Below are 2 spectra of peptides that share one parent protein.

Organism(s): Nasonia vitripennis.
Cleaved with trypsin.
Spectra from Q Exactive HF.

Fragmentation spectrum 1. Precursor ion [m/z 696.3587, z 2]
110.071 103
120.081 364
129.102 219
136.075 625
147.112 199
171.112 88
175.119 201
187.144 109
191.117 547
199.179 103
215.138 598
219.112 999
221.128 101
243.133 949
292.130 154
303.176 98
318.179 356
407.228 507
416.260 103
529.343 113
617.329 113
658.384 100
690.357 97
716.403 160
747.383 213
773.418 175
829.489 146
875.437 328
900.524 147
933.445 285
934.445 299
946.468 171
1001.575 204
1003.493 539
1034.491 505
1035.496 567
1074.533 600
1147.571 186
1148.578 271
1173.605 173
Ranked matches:
1. AFVAGAGAGPWPYK, probability 0.99
Labelled peaks: 120.081 (imm. F), 129.102 (y1-H2O+), 136.075 (imm. Y), 147.112 (y1+), 171.112 (internal-VA), 191.117 (a2+), 219.112 (b2+), 318.179 (b3+), 407.228 (y3+), 690.357 (y5+), 747.383 (y6+), 875.437 (y8+), 946.468 (y9+), 1003.493 (y10+), 1074.533 (y11+), 1173.605 (y12+)
Another precursor seems to contribute: LEITC(cam)DELLQR (2+, m/z 695.36): 175.119 (y1+), 243.133 (b2+), 303.176 (y2+), 416.260 (y3+), 529.343 (y4+), 658.384 (y5+), 933.445 (y7+), 1034.491 (y8+), 1147.571 (y9+)

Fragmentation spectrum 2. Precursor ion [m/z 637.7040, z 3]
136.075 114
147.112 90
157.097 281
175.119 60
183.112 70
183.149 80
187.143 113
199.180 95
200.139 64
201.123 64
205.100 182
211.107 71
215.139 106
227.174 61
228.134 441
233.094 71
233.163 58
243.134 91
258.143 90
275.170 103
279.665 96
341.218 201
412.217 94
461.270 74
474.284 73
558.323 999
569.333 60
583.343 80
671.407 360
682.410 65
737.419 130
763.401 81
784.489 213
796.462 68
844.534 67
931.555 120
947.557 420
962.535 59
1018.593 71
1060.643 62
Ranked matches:
1. LNIIEVGGPSFLLPSVQK, probability 0.99
Labelled peaks: 147.112 (y1+), 157.097 (internal-VG), 199.180 (internal-II-CO), 200.139 (a2+), 211.107 (b2-NH3+), 215.139 (internal-IE-CO), 227.174 (internal-II), 228.134 (b2+), 243.134 (internal-IE), 258.143 (y2-NH3+), 275.170 (y2+), 279.665 (y5++), 341.218 (b3+), 412.217 (internal-PSVQ), 461.270 (y4+), 558.323 (y5+), 583.343 (b5+), 671.407 (y6+), 682.410 (b6+), 784.489 (y7+), 931.555 (y8+), 962.535 (b10-H2O+), 1018.593 (y9+)

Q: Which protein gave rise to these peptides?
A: Peptidase S1 domain-containing protein (A0A7M7HGU3).

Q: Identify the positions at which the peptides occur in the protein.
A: LNIIEVGGPSFLLPSVQK (486-503), AFVAGAGAGPWPYK (522-535).

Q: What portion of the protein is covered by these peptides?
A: 4% of the sequence (32 out of 740 residues).